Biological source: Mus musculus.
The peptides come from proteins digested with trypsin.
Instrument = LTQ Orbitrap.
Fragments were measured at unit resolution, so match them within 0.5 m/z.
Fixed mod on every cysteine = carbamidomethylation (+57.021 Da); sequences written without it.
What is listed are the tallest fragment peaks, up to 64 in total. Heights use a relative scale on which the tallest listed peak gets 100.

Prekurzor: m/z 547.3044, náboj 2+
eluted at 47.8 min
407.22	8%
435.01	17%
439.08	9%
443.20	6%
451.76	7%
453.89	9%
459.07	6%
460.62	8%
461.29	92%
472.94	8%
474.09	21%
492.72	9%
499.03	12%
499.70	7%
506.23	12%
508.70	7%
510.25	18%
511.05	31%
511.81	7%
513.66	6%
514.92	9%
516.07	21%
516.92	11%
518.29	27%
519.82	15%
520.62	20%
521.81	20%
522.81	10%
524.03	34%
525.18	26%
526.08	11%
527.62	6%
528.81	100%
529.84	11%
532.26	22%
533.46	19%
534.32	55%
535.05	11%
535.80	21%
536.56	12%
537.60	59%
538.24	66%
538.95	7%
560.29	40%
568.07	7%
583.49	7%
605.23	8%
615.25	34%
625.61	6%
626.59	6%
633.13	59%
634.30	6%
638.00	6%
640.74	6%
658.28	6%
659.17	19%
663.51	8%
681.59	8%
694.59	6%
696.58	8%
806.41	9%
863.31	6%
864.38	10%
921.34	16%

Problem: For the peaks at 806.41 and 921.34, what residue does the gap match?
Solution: The observed gap, 114.93, agrees with the residue mass of aspartate (D), 115.03.

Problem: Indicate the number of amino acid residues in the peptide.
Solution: 11 residues long.

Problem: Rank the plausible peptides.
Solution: ATDFVVPGPGK(+6.02) (0.99)

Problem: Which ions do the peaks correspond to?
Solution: y5 or y9 2+ 461.29; prec-H2O 2+ 538.24; b6 633.13; b5 534.32; y6 560.29; b6-H2O 615.25; b5-H2O 516.07; y7 659.17; b4 435.01; y9 921.34; y8 806.41; b6 isotope 634.30

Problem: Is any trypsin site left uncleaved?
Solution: Zero.

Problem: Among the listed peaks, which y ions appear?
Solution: y6, y7, y8 and y9.